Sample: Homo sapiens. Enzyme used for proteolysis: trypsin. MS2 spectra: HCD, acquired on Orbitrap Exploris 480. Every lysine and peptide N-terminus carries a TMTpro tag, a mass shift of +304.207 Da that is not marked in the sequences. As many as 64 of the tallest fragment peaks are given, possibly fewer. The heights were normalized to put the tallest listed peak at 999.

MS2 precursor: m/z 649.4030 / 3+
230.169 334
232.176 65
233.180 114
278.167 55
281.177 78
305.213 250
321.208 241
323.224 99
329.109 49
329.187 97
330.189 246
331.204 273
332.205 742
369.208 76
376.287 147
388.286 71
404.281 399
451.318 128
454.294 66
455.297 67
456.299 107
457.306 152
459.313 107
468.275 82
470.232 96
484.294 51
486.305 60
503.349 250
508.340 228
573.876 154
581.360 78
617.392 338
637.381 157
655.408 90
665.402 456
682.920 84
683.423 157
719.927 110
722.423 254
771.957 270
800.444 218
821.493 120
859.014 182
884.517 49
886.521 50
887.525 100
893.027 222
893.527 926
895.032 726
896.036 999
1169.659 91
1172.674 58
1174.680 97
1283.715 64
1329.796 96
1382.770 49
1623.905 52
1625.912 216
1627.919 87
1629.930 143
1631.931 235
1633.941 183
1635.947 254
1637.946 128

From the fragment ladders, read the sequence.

A neutral mass of 1945.187 Da follows from the precursor at m/z 649.4030 with charge 3+.

In the y series, reading runs from the C-terminus and begins at water plus a proton (19.018):
y1 451.318: +432.300 = K(+304.21)
y2 508.340: +57.022 = G
y3 637.381: +129.041 = E
y4 800.444: +163.063 = Y
y6 1329.796: +529.352 = a gap, perhaps K(+304.21) + P
Whole peptide (MH+) minus the last y ion: 616.40 = tentatively R + R, after taking off the terminal +304.21

From the N-terminus, the b series, with one proton (1.007) as its origin:
b1 404.281: +403.274 = V with the terminal +304.21
b2 503.349: +99.068 = V
b3 617.392: +114.043 = N

Sequence with mass gaps: VVN{529.352}YEGK.

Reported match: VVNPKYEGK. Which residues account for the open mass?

PK[TMTpro] accounts for the 529.352 gap (calc. 529.355).
The whole peptide comes to 1945.182 Da, against 1945.187 measured.

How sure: very strong
Assignments: [(305.213, "intact tag"), (376.287, "a1"), (404.281, "b1"), (451.318, "y1"), (503.349, "b2"), (508.340, "y2"), (573.876, "b5^2"), (617.392, "b3"), (637.381, "y3"), (655.408, "b6^2"), (665.402, "y6^2"), (719.927, "b7^2"), (722.423, "y7^2"), (771.957, "y8^2"), (800.444, "y4"), (1329.796, "y6")]